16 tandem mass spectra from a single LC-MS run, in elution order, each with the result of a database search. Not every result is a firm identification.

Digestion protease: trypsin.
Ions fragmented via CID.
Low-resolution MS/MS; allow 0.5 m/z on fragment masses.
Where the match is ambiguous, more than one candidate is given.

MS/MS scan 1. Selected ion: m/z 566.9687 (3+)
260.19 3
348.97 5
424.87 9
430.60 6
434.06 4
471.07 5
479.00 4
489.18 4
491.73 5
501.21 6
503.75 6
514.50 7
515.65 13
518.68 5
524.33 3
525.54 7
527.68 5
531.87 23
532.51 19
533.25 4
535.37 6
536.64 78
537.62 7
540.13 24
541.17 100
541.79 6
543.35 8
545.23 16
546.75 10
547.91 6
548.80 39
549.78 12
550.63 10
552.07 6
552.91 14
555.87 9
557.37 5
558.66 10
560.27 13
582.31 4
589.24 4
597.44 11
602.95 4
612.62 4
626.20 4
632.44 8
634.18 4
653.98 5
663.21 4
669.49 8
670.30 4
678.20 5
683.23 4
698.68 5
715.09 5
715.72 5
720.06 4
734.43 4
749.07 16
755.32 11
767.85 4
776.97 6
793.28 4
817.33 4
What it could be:
- (cam)-LRENVFQEHQTLK, probability 30%
- LRE(cam)NVFQEHQTLK, probability 5%
Assignments, assuming the first: [(260.19, "y2"), (515.65, "y8(2+)"), (669.49, "b5"), (670.30, "b5 isotope"), (755.32, "y6")]

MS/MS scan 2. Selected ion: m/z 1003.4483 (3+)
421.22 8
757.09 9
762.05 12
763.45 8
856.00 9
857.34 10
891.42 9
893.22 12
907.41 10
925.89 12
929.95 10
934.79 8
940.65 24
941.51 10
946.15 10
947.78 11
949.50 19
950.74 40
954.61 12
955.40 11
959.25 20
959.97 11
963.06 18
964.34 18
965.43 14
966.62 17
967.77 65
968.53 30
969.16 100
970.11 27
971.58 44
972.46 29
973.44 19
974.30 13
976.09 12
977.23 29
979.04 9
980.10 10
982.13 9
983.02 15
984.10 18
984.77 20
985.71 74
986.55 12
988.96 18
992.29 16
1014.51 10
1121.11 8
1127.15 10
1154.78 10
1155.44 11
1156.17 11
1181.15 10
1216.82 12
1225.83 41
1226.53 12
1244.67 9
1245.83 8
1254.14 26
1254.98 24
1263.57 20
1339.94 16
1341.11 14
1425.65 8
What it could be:
- (cam)-LC(cam)NNPTPQFGGKDC(cam)VGDVTENQVC(cam)NK, probability 45%
- LC(cam)NNPTPQFGGKD(cam)C(cam)VGDVTENQVC(cam)NK, probability 5%
- LC(cam)NNPTPQFGGK(cam)DC(cam)VGDVTENQVC(cam)NK, probability 5%
Assignments, assuming the first: [(421.22, "y3"), (762.05, "y13(2+)"), (891.42, "y7"), (940.65, "y17(2+)"), (950.74, "b17-18(2+)"), (964.34, "b8-18"), (992.29, "y8"), (1181.15, "b21(2+)"), (1225.83, "y22(2+)"), (1226.53, "b11-17"), (1263.57, "y11"), (1339.94, "y24(2+)")]

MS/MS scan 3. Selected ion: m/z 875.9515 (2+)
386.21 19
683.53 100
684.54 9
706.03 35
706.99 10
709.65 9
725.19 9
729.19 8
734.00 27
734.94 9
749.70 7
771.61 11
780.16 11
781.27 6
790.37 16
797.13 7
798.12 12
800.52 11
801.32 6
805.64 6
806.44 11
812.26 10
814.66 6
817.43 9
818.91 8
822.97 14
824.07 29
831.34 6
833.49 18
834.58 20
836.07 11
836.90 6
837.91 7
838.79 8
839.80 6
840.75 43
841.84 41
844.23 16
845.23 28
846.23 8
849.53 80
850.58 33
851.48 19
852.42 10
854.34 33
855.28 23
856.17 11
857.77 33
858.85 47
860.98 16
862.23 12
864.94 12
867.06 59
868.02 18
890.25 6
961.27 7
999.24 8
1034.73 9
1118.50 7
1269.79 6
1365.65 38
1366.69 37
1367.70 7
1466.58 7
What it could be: unidentified

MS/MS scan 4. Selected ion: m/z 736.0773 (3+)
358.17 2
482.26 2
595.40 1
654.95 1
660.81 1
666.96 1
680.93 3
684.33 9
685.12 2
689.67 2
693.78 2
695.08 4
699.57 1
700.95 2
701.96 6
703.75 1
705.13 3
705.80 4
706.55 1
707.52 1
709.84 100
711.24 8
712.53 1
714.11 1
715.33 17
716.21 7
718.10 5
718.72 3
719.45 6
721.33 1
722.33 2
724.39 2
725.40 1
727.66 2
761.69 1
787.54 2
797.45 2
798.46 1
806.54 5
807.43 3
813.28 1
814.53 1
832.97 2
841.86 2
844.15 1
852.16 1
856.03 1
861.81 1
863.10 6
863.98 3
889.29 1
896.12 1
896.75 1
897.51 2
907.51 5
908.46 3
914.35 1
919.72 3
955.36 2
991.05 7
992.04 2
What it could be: no confident match

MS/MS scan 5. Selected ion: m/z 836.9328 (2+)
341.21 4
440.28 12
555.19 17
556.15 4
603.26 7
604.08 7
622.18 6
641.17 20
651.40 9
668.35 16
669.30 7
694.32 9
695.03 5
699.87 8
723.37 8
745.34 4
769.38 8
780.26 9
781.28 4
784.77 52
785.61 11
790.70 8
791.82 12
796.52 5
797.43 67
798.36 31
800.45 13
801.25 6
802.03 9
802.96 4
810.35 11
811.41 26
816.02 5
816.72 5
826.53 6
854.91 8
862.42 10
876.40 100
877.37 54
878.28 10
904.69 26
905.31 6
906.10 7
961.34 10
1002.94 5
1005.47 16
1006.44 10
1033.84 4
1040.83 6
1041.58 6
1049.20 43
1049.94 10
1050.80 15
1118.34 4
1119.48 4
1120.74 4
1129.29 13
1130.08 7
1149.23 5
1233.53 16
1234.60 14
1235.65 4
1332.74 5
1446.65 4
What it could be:
- (cam)-AVLVDLEPGTMDSIR, probability 35%
Assignments: [(341.21, "b3"), (440.28, "b4"), (555.19, "b5"), (556.15, "b5 isotope"), (603.26, "y5-18"), (668.35, "b6"), (669.30, "b6 isotope"), (723.37, "y13(2+)"), (769.38, "a7"), (797.43, "b7"), (798.36, "b7 isotope"), (876.40, "y8"), (877.37, "y8 isotope"), (1005.47, "y9"), (1006.44, "y9 isotope"), (1233.53, "y11"), (1234.60, "y11 isotope"), (1332.74, "y12")]

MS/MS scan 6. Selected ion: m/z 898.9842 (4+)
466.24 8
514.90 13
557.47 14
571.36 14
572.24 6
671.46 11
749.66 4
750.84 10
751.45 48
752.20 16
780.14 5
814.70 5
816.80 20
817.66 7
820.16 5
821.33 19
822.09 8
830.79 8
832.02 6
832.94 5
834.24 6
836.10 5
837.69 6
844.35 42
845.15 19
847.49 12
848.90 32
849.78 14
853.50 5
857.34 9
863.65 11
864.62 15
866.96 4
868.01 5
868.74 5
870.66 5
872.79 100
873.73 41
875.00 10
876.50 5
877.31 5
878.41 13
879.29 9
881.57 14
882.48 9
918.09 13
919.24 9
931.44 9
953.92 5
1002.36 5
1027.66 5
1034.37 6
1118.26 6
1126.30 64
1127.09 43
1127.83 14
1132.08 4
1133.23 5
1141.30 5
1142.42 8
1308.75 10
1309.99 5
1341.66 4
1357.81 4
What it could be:
- LSPPPPPPPPPGPLPTFAPVIN(deam)AEPQRPLEQESK, probability 40%
- LSPPPPPPPPPGPLPTFAPVINAEPQRPLEQESK as its M+1 isotope, probability 15%
- LSPPPPPPPPPGPLPTFAPVINAEPQ(deam)RPLEQESK, probability 10%
- LSPPPPPPPPPGPLPTFAPVINAEPQRPLEQ(deam)ESK, probability 5%
Assignments, assuming the first: [(571.36, "b6-18"), (572.24, "b6-18 isotope"), (751.45, "y20(3+)"), (844.35, "b17(2+)"), (872.79, "y24(3+)"), (953.92, "y17(2+)"), (1027.66, "y18(2+)"), (1126.30, "y20(2+)"), (1308.75, "y24(2+)"), (1341.66, "b14")]

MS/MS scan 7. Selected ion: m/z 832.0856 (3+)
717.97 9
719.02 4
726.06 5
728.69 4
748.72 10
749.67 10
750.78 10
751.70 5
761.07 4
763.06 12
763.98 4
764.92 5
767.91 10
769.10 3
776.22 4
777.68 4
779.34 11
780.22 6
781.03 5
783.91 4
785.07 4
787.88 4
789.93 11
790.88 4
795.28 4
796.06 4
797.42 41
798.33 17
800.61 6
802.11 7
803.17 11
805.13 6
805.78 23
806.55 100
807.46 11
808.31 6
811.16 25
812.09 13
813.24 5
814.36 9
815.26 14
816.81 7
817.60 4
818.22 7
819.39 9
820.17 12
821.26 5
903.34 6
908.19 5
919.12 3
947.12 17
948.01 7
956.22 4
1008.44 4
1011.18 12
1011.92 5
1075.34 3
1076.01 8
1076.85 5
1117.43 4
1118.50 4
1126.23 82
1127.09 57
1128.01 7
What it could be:
- (cam)-SVTEQGAELSNEERNLLSVAYK, probability 35%
Assignments: [(947.12, "y17(2+)"), (1011.18, "y18(2+)"), (1076.01, "y19(2+)"), (1126.23, "y20(2+)")]

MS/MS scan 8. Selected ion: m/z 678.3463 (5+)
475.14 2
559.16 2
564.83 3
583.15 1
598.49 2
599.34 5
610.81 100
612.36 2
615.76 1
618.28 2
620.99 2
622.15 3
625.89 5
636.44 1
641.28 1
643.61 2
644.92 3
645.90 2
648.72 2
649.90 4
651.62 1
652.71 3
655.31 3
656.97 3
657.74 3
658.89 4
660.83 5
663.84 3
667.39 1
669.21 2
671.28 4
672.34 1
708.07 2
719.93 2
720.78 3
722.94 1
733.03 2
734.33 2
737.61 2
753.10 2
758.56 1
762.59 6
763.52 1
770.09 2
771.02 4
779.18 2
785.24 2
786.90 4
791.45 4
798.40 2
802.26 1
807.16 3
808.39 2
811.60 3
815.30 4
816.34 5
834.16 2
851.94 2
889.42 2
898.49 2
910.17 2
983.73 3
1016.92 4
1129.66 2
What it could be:
- KVITAFNDGLNH(cam)LDSLKGTFASLSELHC(cam)DK, probability 15%
- (cam)-KVITAFNDGLNHLDSLKGTFASLSELHC(cam)DK, probability 10%
- KVITAFNDGLNHLD(cam)SLKGTFASLSELHC(cam)DK, probability 5%
Assignments, assuming the first: no assignments

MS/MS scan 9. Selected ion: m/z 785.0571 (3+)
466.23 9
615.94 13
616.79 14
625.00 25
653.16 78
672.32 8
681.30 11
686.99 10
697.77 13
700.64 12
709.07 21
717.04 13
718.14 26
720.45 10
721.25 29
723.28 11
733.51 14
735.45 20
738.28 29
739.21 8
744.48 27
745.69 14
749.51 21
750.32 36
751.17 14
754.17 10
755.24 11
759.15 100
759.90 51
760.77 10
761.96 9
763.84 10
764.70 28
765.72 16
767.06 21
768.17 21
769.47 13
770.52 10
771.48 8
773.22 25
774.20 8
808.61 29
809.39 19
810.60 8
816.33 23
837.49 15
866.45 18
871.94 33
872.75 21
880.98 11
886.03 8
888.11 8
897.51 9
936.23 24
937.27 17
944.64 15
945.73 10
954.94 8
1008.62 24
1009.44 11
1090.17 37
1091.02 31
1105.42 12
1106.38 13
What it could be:
- (cam)-LHFFMPGFAPLTAQGSQQYR, probability 45%
- LH(cam)FFMPGFAPLTAQGSQQYR, probability 15%
- LHFFM(cam)PGFAPLTAQGSQQYR, probability 10%
Assignments, assuming the first: [(466.23, "y3"), (625.00, "y11(2+)"), (681.30, "y5"), (709.07, "b12(2+)"), (738.28, "y6"), (739.21, "y6 isotope"), (744.48, "b13(2+)"), (808.61, "b14(2+)"), (866.45, "y7"), (944.64, "b17(2+)"), (1008.62, "b18(2+)"), (1090.17, "b19(2+)"), (1105.42, "b9")]

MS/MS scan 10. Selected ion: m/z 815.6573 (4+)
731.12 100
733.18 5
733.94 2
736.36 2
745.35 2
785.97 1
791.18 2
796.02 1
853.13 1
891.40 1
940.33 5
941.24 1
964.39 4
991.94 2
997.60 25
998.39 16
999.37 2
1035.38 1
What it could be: unknown

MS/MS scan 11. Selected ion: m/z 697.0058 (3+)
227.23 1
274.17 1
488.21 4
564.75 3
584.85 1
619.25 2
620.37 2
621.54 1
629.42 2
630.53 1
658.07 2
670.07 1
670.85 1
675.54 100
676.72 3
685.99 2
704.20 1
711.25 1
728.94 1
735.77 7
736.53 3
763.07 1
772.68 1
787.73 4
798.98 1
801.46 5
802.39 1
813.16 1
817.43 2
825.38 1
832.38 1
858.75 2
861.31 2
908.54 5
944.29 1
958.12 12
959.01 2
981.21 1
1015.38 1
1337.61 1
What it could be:
- (cam)-GHYTEGAELIENVMDVVR, probability 50%
- GH(cam)YTEGAELIENVMDVVR, probability 20%
Assignments, assuming the first: [(488.21, "y4"), (564.75, "b10(2+)"), (619.25, "y5"), (629.42, "b11(2+)"), (735.77, "b13(2+)"), (787.73, "y14(2+)"), (801.46, "b14(2+)"), (858.75, "b15(2+)"), (908.54, "b16(2+)"), (958.12, "b17(2+)"), (1015.38, "b9")]

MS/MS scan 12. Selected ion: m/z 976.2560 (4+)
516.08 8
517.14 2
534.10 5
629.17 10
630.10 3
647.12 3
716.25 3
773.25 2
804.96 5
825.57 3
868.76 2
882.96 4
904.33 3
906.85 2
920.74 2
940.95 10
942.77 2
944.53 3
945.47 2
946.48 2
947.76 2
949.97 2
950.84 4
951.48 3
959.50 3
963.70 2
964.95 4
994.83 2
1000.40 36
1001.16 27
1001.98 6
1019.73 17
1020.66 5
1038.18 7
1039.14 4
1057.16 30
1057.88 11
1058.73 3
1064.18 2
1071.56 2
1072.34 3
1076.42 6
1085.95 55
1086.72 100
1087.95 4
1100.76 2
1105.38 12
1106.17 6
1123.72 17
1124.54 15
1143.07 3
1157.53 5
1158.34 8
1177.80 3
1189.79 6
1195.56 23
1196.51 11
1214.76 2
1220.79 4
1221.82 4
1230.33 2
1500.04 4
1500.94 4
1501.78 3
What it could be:
- (cam)-C(cam)TNTISGIPFNSISLVNVYRPGVHC(cam)ADVEVIATLK, probability 70%
Assignments: [(534.10, "b4"), (629.17, "b5-18"), (630.10, "b5-18 isotope"), (904.33, "b8"), (1000.40, "y27(3+)"), (1057.16, "y29(3+)"), (1085.95, "y30(3+)"), (1086.72, "b29(3+)"), (1123.72, "y31(3+)"), (1195.56, "y33(3+)"), (1220.79, "y22(2+)"), (1500.04, "y27(2+)")]

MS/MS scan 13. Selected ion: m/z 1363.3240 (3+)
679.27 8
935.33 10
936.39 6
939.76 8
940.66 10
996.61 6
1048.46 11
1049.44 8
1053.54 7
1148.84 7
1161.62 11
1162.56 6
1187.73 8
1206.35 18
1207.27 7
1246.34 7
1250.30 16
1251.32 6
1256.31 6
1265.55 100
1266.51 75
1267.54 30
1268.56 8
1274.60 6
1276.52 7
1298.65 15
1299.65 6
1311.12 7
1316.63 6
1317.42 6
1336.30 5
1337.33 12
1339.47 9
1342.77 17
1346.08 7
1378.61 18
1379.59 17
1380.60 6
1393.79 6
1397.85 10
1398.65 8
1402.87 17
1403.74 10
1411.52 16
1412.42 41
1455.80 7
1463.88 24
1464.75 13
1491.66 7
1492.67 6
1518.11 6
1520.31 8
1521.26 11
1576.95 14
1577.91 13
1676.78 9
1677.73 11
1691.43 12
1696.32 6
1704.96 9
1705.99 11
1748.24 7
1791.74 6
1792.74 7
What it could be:
- AYSGSQIDILIDQGKDDEFLSN(deam)GQLLPDNFIAAC(cam)TEK as its M+1 isotope, probability 85%
Assignments: [(679.27, "y6"), (935.33, "b9"), (936.39, "b9 isotope"), (996.61, "y18(2+)"), (1048.46, "b10 or b19(2+)"), (1053.54, "y9"), (1148.84, "b21(2+)"), (1161.62, "b11"), (1162.56, "b11 isotope"), (1206.35, "b22(2+)"), (1265.55, "y11"), (1266.51, "y11 isotope"), (1276.52, "b12"), (1298.65, "b24(2+)"), (1339.47, "y36(3+)"), (1346.08, "b25-18(2+)"), (1378.61, "y12"), (1379.59, "y12 isotope"), (1402.87, "b26-18(2+)"), (1411.52, "b26(2+)"), (1463.88, "y26(2+)"), (1491.66, "y13"), (1492.67, "y13 isotope"), (1520.31, "y27(2+)"), (1576.95, "y28(2+)"), (1676.78, "y15"), (1677.73, "y15 isotope"), (1704.96, "b31(2+) or b16"), (1791.74, "y16"), (1792.74, "y16 isotope")]

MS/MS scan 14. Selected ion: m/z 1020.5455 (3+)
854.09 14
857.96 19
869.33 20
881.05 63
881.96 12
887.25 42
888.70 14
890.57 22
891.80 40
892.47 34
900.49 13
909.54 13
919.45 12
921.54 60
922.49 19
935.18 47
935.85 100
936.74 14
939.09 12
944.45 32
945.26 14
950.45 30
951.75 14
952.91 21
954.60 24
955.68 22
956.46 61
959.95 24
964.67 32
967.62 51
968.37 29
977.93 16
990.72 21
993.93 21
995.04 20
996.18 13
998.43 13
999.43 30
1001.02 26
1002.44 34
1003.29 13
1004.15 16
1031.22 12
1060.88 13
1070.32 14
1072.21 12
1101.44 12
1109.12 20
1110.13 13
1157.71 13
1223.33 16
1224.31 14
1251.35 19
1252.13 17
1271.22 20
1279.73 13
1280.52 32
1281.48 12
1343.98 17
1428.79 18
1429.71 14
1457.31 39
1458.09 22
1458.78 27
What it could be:
- (cam)-AHVTLGC(cam)AADVQPVQTGLDLLDILQQVK, probability 35%
Assignments: [(890.57, "y16(2+)"), (954.60, "y17(2+)"), (956.46, "y8"), (1004.15, "y18(2+)"), (1109.12, "b21(2+)"), (1223.33, "b23(2+)"), (1279.73, "b24(2+) or y11-18"), (1280.52, "b12"), (1281.48, "b12 isotope"), (1343.98, "b25(2+)"), (1457.31, "b27(2+)")]

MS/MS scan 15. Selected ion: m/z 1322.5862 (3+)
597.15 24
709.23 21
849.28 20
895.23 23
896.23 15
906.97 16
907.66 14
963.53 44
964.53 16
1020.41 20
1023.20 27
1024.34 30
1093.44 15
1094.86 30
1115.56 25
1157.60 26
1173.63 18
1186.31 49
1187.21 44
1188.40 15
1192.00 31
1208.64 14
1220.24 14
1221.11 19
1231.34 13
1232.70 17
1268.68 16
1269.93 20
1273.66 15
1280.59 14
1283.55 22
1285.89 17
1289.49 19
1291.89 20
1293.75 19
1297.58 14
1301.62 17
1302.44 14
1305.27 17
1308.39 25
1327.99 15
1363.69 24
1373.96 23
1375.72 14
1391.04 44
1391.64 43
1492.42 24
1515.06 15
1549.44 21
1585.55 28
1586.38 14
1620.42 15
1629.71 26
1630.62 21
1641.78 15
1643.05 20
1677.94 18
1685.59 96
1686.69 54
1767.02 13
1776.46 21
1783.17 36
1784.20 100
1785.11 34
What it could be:
- ATEVPVSWDSFNN(deam)GDC(cam)FILDLGNNIYQWC(cam)GSGSNK, probability 75%
- ATEVPVSWDSFN(deam)NGDC(cam)FILDLGNNIYQWC(cam)GSGSNK, probability 10%
Assignments, assuming the first: [(597.15, "b6"), (709.23, "y7"), (849.28, "y15(2+)"), (895.23, "y8"), (896.23, "y8 isotope"), (906.97, "y16(2+)"), (963.53, "y17(2+)"), (1023.20, "y9"), (1093.44, "y19(2+)"), (1173.63, "y20(2+)"), (1186.31, "y10"), (1187.21, "y10 isotope"), (1192.00, "b21(2+)"), (1220.24, "b22(2+)"), (1231.34, "y21(2+)"), (1373.96, "y24(2+)"), (1391.04, "b25(2+)"), (1620.42, "b15 or b28-18(2+)"), (1641.78, "y28(2+)"), (1685.59, "y29(2+)"), (1783.17, "y31(2+)")]

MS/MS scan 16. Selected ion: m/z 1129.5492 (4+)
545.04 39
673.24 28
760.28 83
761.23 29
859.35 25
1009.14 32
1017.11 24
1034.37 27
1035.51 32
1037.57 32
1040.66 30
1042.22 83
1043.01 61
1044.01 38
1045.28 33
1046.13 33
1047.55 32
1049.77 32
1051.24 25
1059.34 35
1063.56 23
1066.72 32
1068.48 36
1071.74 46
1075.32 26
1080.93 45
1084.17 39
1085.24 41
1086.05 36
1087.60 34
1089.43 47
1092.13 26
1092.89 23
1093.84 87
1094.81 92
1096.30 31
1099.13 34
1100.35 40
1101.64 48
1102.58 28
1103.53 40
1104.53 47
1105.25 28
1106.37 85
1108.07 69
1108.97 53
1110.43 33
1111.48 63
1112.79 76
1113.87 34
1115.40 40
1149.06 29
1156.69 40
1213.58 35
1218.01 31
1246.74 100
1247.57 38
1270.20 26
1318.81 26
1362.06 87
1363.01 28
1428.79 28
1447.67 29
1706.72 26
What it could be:
- DSGRDYVSQFESSSLGQQLNLNLLENWDTLGSTVSQLQER as its M+1 isotope, probability 35%
Assignments: [(545.04, "y4"), (673.24, "y5"), (760.28, "y6"), (761.23, "y6 isotope"), (859.35, "y7"), (1047.55, "y9"), (1100.35, "b20(2+)"), (1104.53, "y10"), (1156.69, "b21(2+)"), (1213.58, "b22(2+)"), (1270.20, "b23(2+)"), (1318.81, "y12"), (1428.79, "y25(2+)")]